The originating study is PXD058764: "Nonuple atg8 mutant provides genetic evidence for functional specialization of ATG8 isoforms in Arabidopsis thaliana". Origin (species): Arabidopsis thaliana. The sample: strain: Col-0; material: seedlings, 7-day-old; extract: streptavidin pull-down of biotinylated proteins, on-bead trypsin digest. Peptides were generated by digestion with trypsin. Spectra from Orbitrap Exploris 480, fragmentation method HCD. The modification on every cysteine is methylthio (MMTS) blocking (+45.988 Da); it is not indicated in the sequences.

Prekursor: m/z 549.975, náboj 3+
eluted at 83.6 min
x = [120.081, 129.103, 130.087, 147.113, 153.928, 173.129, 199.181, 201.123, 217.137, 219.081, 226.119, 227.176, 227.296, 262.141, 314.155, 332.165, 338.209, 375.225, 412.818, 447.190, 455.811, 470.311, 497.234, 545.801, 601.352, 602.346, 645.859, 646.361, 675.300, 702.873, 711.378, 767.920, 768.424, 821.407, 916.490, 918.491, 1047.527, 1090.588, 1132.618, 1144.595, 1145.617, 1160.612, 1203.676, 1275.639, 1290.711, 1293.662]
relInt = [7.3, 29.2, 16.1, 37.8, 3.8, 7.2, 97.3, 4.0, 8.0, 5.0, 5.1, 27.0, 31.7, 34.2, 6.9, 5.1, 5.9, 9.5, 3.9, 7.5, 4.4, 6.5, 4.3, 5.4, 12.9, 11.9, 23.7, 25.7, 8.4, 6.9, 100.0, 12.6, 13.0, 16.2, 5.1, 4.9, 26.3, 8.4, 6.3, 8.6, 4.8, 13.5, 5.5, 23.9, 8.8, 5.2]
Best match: LIMSLLRPGYELDK
How sure: 99%
Modifications: none | Monoisotopic mass: 1646.9066 Da | Order not shown by the fragments: L6-R7, P8-E11
Fragment annotation:
y1-H2O: 129.103
y1-NH3: 130.087
y1: 147.113
internal SL-CO: 173.129
a2: 199.181
internal SL: 201.123
internal MS: 219.081
b2: 227.176
y2: 262.141
internal IMS-H2O: 314.155
internal IMS: 332.165
y3: 375.225
internal PGYE: 447.190
internal SLLR: 470.311
y9^2: 545.801
y10^2: 602.346
y11^2: 645.859
y11^2 M+1: 646.361
internal PGYELD: 675.300
y12^2: 711.378
y13^2: 767.920
y13^2 M+1: 768.424
y7: 821.407
y9: 1090.588
y10: 1203.676
y11: 1290.711